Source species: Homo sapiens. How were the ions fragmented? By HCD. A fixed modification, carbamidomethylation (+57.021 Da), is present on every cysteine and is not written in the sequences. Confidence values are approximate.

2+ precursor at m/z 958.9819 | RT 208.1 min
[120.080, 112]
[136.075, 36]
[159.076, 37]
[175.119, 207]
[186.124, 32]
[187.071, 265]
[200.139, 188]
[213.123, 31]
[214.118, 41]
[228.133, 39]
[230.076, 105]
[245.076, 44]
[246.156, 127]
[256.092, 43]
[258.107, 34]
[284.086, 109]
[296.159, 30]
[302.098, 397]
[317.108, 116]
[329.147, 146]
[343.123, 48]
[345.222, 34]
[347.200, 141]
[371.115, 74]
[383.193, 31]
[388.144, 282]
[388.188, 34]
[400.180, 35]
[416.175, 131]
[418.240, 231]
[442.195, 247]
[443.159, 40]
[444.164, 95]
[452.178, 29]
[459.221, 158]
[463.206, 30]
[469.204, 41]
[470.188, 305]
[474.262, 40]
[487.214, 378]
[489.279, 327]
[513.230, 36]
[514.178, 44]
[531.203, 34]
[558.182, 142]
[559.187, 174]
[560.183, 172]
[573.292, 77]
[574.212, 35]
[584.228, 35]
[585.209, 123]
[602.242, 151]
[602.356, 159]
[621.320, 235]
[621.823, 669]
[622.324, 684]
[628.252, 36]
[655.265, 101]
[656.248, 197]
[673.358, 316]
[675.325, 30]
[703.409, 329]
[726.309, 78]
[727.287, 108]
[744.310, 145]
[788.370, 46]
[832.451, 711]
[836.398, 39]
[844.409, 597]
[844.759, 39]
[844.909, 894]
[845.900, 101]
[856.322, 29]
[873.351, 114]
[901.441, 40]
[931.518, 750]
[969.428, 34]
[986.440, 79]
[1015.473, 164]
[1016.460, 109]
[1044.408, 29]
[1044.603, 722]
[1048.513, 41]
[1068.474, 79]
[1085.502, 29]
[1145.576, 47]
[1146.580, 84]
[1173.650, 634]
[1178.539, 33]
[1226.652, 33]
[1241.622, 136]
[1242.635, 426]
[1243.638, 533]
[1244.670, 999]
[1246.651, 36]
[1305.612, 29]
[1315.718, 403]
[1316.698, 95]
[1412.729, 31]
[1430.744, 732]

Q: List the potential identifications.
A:
#1 ASDNVDAAELVETIAATAR 99%

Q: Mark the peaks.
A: {"159.076": "b2", "175.119": "y1", "186.124": "internal NV-CO", "187.071": "internal DA", "214.118": "internal NV", "230.076": "internal DN", "246.156": "y2", "256.092": "b3-H2O", "258.107": "internal DAA", "317.108": "internal SDN", "329.147": "internal DNV", "347.200": "y3", "371.115": "b4-NH3", "388.144": "b4", "400.180": "internal NVDA", "416.175": "internal SDNV", "418.240": "y4", "459.221": "a5", "469.204": "b5-H2O", "470.188": "b5-NH3", "487.214": "b5", "489.279": "y5", "584.228": "b6-H2O", "585.209": "b6-NH3", "602.242": "b6", "602.356": "y6", "655.265": "b7-H2O", "656.248": "b7-NH3", "703.409": "y7", "726.309": "b8-H2O", "727.287": "b8-NH3", "744.310": "b8", "832.451": "y8", "856.322": "b9-NH3", "873.351": "b9", "931.518": "y9", "986.440": "b10", "1044.603": "y10", "1068.474": "b11-NH3", "1085.502": "b11", "1173.650": "y11", "1244.670": "y12", "1315.718": "y13", "1412.729": "y14-H2O", "1430.744": "y14"}

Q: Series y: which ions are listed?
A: y1, y2, y3, y4, y5, y6, y7, y8, y9, y10, y11, y12, y13 and y14.